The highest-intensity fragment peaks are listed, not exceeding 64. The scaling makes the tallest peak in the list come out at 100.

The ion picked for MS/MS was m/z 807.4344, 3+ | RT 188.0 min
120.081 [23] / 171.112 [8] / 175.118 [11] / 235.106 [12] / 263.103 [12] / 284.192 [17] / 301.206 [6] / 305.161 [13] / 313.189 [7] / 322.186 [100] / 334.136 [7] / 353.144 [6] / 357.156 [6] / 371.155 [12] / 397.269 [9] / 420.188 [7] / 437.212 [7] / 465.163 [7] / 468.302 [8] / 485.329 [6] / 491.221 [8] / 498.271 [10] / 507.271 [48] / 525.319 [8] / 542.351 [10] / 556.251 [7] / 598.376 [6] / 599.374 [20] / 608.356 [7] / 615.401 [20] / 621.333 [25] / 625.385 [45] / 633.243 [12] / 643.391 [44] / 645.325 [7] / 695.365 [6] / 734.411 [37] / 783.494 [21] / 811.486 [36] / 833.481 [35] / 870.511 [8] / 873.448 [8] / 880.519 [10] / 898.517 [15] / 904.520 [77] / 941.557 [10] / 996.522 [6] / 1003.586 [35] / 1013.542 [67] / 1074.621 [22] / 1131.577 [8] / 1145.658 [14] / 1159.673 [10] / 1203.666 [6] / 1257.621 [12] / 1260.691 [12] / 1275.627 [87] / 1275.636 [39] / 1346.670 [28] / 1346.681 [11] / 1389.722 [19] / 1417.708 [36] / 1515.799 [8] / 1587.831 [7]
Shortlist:
* (itraq4)-RLAGTPASDFDAAVAVLIADFR: 99%
Mods: an iTRAQ 4-plex tag on the N-terminus; Formula: C106[13C]3H174N29[15N]O32; Precursor mass error: -6.9 ppm; Matched intensity: 78%; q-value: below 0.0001; Protein: Transketolase (tkt-2, B7JBD0); Order not shown by the fragments: L2-A3, P6-A7, I18-A19
Annotation:
120.081 [23] <immonium F> / 171.112 [8] <internal-AV> / 175.118 [11] <y1> / 235.106 [12] <internal-DF-CO> / 263.103 [12] <internal-DF> / 284.192 [17] <?> / 301.206 [6] <b1> / 305.161 [13] <y2-NH3> / 313.189 [7] <?> / 322.186 [100] <y2> / 334.136 [7] <internal-FDA> / 353.144 [6] <?> / 357.156 [6] <?> / 371.155 [12] <internal-PASD> / 397.269 [9] <b2-NH3> / 420.188 [7] <y3-NH3> / 437.212 [7] <y3> / 465.163 [7] <?> / 468.302 [8] <b3-NH3> / 485.329 [6] <b3> / 491.221 [8] <y4-NH3> / 498.271 [10] <b9-H2O(2+)> / 507.271 [48] <b9(2+)> / 525.319 [8] <b4-NH3> / 542.351 [10] <b4> / 556.251 [7] <?> / 598.376 [6] <?> / 599.374 [20] <?> / 608.356 [7] <?> / 615.401 [20] <a5> / 621.333 [25] <y5> / 625.385 [45] <b5-H2O> / 633.243 [12] <?> / 643.391 [44] <b5> / 645.325 [7] <?> / 695.365 [6] <?> / 734.411 [37] <y6> / 783.494 [21] <a7> / 811.486 [36] <b7> / 833.481 [35] <y7> / 870.511 [8] <?> / 873.448 [8] <?> / 880.519 [10] <b8-H2O> / 898.517 [15] <b8> / 904.520 [77] <y8> / 941.557 [10] <?> / 996.522 [6] <b9-NH3> / 1003.586 [35] <y9> / 1013.542 [67] <b9> / 1074.621 [22] <y10> / 1131.577 [8] <?> / 1145.658 [14] <y11> / 1159.673 [10] <?> / 1203.666 [6] <?> / 1257.621 [12] <b11-H2O> / 1260.691 [12] <y12> / 1275.627 [87] <?> / 1275.636 [39] <b11> / 1346.670 [28] <?> / 1346.681 [11] <b12> / 1389.722 [19] <a13> / 1417.708 [36] <b13> / 1515.799 [8] <?> / 1587.831 [7] <b15>

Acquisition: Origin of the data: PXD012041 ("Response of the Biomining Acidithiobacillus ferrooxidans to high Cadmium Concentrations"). The specimen is from Acidithiobacillus ferrooxidans ATCC 53993. Conditions of this sample: strain: ATCC 53993; material: cells; itraq mix: control (114), adapted to 100 mM CdSO4 (115), 60 min shock in 75 mM CdSO4 (116). Protease for the digest: trypsin. Analysis was carried out on TripleTOF 5600.